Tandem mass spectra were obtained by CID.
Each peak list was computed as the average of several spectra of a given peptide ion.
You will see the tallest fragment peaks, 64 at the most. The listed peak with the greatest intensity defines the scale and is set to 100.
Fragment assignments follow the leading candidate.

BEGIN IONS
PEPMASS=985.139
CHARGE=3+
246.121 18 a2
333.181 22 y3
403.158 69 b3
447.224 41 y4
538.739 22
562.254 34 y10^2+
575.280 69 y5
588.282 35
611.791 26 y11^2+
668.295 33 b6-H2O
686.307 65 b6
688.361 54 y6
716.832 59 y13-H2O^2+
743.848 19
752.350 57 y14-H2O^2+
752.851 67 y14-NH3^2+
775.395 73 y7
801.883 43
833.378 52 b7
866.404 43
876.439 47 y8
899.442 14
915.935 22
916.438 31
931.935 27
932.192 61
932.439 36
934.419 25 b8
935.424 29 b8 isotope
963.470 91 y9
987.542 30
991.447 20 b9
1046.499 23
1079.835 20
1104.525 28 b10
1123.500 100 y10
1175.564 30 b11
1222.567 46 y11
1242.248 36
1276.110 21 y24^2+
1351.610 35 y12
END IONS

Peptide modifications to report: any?
Yes, it carries carbamidomethylation on C1 and carbamidomethylation on C18.

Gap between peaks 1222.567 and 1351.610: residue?
For a gap of 129.043, the match is glutamate (E), with residue mass 129.043.

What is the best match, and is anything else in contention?
C[Carbamidomethyl]LEPSVFTGLAQEAVEVC[Carbamidomethyl]STSLQNASR, 99%

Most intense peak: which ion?
Identity of m/z 1123.500: y10 - the last 10 residues (CSTSLQNASR), charge 1+.